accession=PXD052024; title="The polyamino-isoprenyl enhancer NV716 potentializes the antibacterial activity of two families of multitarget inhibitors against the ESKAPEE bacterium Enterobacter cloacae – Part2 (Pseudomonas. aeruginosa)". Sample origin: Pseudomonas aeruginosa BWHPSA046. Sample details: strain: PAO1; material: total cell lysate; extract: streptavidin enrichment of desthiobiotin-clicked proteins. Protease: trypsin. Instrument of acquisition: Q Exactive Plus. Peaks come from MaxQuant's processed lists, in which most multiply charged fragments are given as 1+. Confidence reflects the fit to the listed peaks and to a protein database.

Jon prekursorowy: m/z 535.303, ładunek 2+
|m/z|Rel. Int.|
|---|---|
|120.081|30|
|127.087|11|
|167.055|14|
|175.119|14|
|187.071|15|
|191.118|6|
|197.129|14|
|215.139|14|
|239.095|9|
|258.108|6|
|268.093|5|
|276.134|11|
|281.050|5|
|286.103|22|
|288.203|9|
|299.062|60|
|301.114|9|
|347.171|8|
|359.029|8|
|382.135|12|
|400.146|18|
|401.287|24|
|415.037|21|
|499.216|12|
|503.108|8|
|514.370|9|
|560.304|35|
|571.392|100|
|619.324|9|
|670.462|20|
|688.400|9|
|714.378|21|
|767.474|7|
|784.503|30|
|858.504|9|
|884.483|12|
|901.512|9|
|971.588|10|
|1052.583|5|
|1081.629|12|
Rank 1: (+27.99)-AGENVGILLR
Conf.: very likely
Explained intensity: 47%
Backbone bonds with an ion: 7 of 9
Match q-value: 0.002
Species: Pseudomonas aeruginosa
Order not fixed by the main ion series: A1-E3
Assigned peaks: 175.119 -> y1, 288.203 -> y2, 401.287 -> y3, 514.370 -> y4, 571.392 -> y5, 670.462 -> y6, 784.503 -> y7, 286.103 -> b3, 400.146 -> b4, 499.216 -> b5, 767.474 -> y7-NH3, 268.093 -> b3-H2O, 382.135 -> b4-H2O, 258.108 -> a3, 187.071 -> int. GE, 301.114 -> int. GEN